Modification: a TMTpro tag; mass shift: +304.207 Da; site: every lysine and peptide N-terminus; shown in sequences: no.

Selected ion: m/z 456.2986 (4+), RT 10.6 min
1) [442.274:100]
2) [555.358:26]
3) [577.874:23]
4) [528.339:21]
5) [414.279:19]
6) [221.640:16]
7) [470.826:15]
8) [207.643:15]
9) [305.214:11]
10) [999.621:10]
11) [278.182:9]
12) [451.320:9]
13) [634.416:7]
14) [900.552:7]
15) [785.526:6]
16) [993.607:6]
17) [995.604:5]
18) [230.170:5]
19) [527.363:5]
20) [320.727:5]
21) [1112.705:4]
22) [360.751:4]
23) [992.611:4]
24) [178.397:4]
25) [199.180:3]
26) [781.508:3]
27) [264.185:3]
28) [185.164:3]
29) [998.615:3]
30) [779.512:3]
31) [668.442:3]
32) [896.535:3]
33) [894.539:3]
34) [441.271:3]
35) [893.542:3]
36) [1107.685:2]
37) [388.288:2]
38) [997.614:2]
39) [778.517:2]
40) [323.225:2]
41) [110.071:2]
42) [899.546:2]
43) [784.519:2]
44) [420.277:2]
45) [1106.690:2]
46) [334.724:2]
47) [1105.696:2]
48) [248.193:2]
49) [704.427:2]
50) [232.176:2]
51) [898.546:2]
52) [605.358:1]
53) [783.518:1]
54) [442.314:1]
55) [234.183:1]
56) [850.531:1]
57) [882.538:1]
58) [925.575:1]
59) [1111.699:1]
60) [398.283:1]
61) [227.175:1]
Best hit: HIIVDGKK - 0.99
PTMs: only the fixed ones
Elemental formula: C65[13C]21H147N15[15N]6O20
Calculated mass: 1821.1658 Da
Error: -0.3 ppm
Bonds covered: 7 of 7
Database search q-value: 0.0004
Species: Saccharomyces cerevisiae
Observed mass: 1821.165 Da
Peak identities: b1 at 442.274, b2 at 555.358, y5++ at 577.874, y4++ at 528.339, a1 at 414.279, b1++ at 221.640, y3++ at 470.826, whole tag at 305.214, b2++ at 278.182, y1 at 451.320, y6++ at 634.416, a2 at 527.363, internal II-CO at 199.180, b3 at 668.442, internal IIVD at 441.271, H immonium at 110.071, b3++ at 334.724, internal VDGK at 704.427, internal DGK at 605.358, y2++ at 442.314, b5 at 882.538, internal II at 227.175

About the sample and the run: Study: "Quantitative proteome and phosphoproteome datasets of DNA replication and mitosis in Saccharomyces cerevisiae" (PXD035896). The sample is from Saccharomyces cerevisiae. Conditions of this sample: strain: W303; material: cells; genotype: wild type; medium: YEPD (yeast extract, peptone, glucose); method: TMT isobaric labelling. The protease here was trypsin. Spectra were acquired by HCD fragmentation.